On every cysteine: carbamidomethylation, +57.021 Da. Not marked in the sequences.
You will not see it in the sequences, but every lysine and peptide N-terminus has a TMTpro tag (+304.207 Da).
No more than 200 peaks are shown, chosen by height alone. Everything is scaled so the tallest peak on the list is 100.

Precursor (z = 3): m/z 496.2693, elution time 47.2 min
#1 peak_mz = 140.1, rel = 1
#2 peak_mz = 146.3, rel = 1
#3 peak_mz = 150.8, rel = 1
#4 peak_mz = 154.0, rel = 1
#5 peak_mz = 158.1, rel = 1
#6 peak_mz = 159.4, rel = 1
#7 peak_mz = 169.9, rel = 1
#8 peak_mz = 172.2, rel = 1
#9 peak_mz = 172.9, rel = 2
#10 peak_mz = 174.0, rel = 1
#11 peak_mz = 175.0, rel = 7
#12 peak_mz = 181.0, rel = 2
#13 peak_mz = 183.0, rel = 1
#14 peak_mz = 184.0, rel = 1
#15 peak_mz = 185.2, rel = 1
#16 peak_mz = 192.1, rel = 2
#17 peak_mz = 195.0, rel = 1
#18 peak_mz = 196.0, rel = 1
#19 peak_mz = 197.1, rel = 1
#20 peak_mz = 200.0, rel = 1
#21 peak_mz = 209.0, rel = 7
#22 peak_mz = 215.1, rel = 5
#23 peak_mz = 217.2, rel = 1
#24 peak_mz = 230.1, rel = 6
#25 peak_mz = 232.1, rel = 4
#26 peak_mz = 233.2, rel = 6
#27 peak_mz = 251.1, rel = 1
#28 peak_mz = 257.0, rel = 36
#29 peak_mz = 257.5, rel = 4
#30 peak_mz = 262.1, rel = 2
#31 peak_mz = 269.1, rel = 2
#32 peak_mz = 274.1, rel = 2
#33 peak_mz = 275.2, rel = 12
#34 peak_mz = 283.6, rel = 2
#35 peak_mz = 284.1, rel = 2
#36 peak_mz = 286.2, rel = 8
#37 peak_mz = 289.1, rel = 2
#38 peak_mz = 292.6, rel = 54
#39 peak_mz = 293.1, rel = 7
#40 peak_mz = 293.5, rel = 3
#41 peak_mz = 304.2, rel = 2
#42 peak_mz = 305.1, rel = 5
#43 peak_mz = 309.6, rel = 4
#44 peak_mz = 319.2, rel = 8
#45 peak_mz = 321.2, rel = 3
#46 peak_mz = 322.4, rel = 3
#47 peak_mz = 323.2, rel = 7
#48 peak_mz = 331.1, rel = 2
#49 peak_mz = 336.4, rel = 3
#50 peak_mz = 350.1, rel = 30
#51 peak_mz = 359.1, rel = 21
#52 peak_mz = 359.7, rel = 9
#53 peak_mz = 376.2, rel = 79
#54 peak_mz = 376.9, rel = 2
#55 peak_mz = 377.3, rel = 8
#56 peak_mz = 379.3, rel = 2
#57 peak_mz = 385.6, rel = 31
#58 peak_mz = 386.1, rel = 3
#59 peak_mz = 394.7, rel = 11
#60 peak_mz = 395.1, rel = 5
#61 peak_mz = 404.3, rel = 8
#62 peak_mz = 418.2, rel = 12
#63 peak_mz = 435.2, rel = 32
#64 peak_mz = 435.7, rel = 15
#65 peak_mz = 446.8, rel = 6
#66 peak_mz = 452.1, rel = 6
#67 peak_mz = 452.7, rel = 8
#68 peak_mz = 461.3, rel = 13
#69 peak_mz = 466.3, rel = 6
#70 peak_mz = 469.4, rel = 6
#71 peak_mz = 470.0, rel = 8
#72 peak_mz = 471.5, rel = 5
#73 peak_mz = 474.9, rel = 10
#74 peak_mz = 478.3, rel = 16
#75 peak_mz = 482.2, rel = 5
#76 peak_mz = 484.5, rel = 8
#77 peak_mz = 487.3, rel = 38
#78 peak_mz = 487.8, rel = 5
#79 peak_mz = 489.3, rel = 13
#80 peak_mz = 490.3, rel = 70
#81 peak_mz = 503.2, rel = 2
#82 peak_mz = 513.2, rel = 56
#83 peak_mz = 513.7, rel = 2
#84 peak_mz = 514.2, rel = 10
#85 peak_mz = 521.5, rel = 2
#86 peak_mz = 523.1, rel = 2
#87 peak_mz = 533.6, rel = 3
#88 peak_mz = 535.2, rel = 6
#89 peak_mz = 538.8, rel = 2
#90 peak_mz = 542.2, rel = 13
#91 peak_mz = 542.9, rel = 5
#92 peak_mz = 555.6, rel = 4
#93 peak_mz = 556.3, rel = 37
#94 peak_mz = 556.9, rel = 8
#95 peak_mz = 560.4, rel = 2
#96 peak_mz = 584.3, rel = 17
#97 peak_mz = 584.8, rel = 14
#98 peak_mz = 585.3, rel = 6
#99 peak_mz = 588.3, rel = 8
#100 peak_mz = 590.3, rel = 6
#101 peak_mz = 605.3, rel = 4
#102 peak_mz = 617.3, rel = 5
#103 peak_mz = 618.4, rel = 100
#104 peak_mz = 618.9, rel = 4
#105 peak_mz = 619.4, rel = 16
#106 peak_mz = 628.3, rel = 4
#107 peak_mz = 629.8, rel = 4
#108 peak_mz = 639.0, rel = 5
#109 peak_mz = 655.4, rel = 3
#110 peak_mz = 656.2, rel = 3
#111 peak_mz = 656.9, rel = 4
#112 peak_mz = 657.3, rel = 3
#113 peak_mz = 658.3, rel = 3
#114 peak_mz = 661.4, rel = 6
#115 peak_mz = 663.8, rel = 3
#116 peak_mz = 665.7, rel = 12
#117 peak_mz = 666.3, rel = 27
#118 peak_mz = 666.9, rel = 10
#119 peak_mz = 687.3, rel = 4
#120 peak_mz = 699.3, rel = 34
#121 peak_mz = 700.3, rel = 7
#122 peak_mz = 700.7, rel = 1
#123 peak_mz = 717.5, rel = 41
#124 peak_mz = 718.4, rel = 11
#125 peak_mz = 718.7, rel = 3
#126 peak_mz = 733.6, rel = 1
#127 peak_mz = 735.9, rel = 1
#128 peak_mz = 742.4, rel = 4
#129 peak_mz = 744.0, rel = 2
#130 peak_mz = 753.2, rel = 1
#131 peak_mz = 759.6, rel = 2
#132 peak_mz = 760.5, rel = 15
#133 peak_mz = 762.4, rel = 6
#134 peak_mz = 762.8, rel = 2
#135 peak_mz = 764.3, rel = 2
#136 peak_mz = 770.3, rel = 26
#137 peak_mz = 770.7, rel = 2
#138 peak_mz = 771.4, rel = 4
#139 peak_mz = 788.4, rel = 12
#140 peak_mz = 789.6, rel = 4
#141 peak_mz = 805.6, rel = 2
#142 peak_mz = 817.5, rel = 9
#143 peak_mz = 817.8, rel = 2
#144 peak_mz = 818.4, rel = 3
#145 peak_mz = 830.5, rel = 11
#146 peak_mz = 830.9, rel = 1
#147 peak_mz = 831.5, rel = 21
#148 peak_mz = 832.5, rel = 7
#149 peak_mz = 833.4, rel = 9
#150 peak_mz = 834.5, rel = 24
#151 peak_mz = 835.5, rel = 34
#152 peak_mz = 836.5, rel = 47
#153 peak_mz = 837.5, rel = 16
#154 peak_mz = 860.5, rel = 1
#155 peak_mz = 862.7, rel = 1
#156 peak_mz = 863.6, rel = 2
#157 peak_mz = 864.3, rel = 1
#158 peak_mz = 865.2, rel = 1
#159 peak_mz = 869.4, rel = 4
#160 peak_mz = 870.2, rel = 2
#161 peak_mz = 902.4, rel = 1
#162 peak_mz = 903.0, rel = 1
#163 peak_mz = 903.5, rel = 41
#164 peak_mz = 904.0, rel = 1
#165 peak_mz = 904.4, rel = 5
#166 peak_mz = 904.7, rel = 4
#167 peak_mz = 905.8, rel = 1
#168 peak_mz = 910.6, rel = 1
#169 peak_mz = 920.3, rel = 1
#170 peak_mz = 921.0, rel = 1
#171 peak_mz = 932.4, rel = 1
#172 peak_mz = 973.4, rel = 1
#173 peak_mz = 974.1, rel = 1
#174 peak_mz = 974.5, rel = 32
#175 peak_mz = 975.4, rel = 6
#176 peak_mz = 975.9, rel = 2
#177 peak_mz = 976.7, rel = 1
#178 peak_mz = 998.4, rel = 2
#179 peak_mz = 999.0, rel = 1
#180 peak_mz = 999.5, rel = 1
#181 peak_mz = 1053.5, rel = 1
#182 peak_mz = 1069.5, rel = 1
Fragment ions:
y1: 175.0
y2-17: 215.1
y2: 232.1
y6^2+: 292.6
y3: 319.2
y7^2+: 350.1
y4-17: 359.1
y4: 376.2
y8^2+: 385.6
b5^2+: 394.7
b1: 418.2
y9^2+: 435.2
a2: 461.3
b2: 489.3
precursor-18^3+: 490.3
y5: 513.2
y11^2+: 535.2
b8^2+: 556.3
y6: 584.3
b9^2+: 584.8
a3: 590.3
b3: 618.4
b10^2+: 628.3
y7: 699.3
y7 isotope: 700.3
b4: 717.5
b4 isotope: 718.4
a5: 760.5
y8: 770.3
b5: 788.4
b5 isotope: 789.6
y9: 869.4
y9 isotope: 870.2
b6: 903.5
b7: 974.5
b7 isotope: 975.4
Peptide matches:
* IAEVADAHGSGR (prob. 99%)
Modified residues: only the fixed ones
Formula: C56[13C]7H104N18[15N]2O21
Calculated mass: 1485.7860 Da
Error: +0.0 ppm
Matched intensity: 53%
Cleavages seen: 11 of 11
Protein: assimilatory sulfite reductase (ferredoxin) (KY5_6347c, A0A291QIU5)
Location: 375-386
Protein's organism: Streptomyces formicae
Precursor neutral mass: 1485.786 Da
Stretches of unproven order: none

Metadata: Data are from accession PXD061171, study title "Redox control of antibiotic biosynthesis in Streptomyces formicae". The origin of the sample is Streptomyces formicae. Conditions of this sample: material: whole-cell biomass; medium: SFM agar; time: 5 days growth. enzyme=trypsin. MS2 spectra: CID, acquired on Orbitrap Eclipse. Fragment masses are of low resolution, good to about 0.5 m/z.